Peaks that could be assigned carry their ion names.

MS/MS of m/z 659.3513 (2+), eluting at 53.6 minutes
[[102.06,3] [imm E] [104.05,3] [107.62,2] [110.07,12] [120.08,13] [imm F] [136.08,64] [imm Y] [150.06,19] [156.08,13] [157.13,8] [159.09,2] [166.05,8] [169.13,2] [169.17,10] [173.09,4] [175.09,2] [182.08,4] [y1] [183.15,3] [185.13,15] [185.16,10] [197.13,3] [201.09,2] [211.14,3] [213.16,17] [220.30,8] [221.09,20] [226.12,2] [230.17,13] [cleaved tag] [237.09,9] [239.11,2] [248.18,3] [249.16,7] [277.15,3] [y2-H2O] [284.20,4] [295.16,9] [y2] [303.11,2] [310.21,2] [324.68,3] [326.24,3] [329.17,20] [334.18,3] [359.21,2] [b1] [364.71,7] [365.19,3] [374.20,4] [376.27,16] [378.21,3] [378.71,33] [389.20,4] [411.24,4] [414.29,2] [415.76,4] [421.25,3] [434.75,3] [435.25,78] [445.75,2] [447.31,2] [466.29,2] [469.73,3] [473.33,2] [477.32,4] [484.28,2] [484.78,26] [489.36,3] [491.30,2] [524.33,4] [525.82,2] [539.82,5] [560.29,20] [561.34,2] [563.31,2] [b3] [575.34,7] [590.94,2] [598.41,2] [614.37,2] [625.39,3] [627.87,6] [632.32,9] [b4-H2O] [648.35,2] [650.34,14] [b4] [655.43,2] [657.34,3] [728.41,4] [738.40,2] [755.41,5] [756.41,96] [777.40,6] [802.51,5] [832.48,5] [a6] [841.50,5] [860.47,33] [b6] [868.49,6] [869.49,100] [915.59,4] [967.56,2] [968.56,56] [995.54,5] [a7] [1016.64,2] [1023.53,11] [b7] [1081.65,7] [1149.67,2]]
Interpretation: [TMT6plex]-EFGSPLYIY
Confidence in the match: moderate
Precursor neutral mass: 1316.688 Da

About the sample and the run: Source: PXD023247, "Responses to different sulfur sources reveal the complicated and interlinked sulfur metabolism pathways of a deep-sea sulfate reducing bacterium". Sample species: Oceanidesulfovibrio marinus. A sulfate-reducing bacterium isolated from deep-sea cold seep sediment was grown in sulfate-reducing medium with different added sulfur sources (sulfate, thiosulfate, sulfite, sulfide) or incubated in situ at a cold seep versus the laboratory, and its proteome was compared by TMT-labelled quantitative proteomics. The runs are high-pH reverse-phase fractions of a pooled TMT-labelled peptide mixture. The sample: run type: fraction series; strain: CS1; material: cells. Enzymatic digestion was performed using trypsin. Spectra from Q Exactive Plus, fragmentation method HCD.